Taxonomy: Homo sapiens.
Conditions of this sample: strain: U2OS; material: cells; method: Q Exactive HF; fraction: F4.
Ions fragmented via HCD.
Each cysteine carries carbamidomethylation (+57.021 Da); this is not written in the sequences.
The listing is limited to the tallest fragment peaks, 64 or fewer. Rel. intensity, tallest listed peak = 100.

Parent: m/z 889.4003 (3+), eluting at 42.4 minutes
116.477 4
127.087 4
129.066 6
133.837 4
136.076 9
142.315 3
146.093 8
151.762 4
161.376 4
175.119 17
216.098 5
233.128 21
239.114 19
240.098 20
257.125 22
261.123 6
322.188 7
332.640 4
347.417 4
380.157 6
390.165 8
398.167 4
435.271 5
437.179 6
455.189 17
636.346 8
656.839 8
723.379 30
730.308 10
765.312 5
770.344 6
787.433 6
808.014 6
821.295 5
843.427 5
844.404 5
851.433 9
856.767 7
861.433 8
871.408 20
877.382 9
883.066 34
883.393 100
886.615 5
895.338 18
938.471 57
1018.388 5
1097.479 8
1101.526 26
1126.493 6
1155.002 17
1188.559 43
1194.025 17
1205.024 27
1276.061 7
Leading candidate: [Acetyl]-GEKPYECVQCGKSYSQSSNLFR
Confidence: 0.90
PTMs: acetylation on the N-terminus | Elemental formula: C113H172N32O39S2 | Calculated mass: 2665.1901 Da | Intensity explained: 48% | Source protein: Zinc finger protein 24 (ZNF24, P17028) | Position in protein: 331-352 | Species: Homo sapiens | Measured neutral mass: 2665.179 Da | Residues whose order the peaks leave open: G1-K12, S18-N19
Assignments:
| m/z | ion |
|---|---|
| 136.08 | immonium Y |
| 175.12 | y1 |
| 216.10 | internal SQ |
| 233.13 | internal PY-CO |
| 261.12 | internal PY |
| 322.19 | y2 |
| 390.17 | internal PYE |
| 435.27 | y3 |
| 636.35 | y5 |
| 723.38 | y6 |
| 851.43 | y7 |
| 883.39 | p-H2O³⁺ |
| 938.47 | y8 |
| 1101.53 | y9 |
| 1188.56 | y10 |